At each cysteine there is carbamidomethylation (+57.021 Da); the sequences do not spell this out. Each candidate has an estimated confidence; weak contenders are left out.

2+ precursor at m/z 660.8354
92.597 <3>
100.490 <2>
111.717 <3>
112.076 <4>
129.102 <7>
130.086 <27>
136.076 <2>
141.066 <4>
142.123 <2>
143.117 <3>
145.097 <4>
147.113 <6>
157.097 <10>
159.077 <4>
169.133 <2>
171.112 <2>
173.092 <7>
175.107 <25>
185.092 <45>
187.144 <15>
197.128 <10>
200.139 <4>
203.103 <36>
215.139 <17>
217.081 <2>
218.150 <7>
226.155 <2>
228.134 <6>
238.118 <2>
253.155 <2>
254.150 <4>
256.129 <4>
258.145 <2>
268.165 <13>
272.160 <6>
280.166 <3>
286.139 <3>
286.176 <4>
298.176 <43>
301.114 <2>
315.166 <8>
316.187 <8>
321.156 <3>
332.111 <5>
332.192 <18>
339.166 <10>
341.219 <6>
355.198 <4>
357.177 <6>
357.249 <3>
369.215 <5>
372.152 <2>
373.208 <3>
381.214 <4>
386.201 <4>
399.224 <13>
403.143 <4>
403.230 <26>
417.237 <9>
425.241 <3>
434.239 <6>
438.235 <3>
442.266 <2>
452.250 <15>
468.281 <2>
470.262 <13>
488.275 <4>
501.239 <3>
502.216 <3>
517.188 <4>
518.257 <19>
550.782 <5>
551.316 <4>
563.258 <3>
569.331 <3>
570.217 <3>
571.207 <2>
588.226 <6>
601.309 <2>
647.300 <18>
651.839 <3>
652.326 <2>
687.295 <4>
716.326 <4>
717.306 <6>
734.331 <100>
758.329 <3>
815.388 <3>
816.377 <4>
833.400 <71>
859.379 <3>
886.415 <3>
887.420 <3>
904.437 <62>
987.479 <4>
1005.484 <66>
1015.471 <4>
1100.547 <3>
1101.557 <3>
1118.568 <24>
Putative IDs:
1) TTLTAVSEDANAK | 0.99
Mods: none | Elemental formula: C54H93N15O23 | Theoretical neutral mass: 1319.6569 Da | Error: -0.5 ppm | Intensity explained: 81% | Bond coverage: 11 of 12 | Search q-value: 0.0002 | Protein's organism: Segatella baroniae
Annotation: 147.11 = y1+, 218.15 = y2+, 332.19 = y3+, 403.23 = y4+, 518.26 = y5+, 647.30 = y6+, 734.33 = y7+, 833.40 = y8+, 904.44 = y9+, 1005.48 = y10+, 1118.57 = y11+, 203.10 = b2+, 316.19 = b3+, 417.24 = b4+, 488.28 = b5+, 129.10 = y1-H2O+, 130.09 = y1-NH3+, 200.14 = y2-H2O+, 315.17 = y3-NH3+, 386.20 = y4-NH3+, 716.33 = y7-H2O+, 717.31 = y7-NH3+, 815.39 = y8-H2O+, 816.38 = y8-NH3+, 987.48 = y10-H2O+, 550.78 = y11-H2O++, 601.31 = y12-H2O++, 185.09 = b2-H2O+, 298.18 = b3-H2O+, 399.22 = b4-H2O+, 470.26 = b5-H2O+, 569.33 = b6-H2O+, 175.11 = a2+, 652.33 = parent-NH3++, 143.12 = internal-AV-CO, 145.10 = internal-TA-CO, 171.11 = internal-AV, 173.09 = internal-TA, 187.14 = internal-TL-CO, 197.13 = internal-TL-H2O, 215.14 = internal-TL, 217.08 = internal-SE, 254.15 = internal-TAV-H2O, 258.15 = internal-AVS, 268.17 = internal-LTA-H2O, 272.16 = internal-TAV, 286.18 = internal-LTA, 301.11 = internal-DAN, 332.11 = internal-SED, 372.15 = internal-DANA, 403.14 = internal-SEDA

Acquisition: This one is from Segatella baroniae B14. Conditions of this sample: strain: B14; material: cells; medium: M2-B. Protease: trypsin. Precursors were fragmented using HCD; instrument: Q Exactive HF.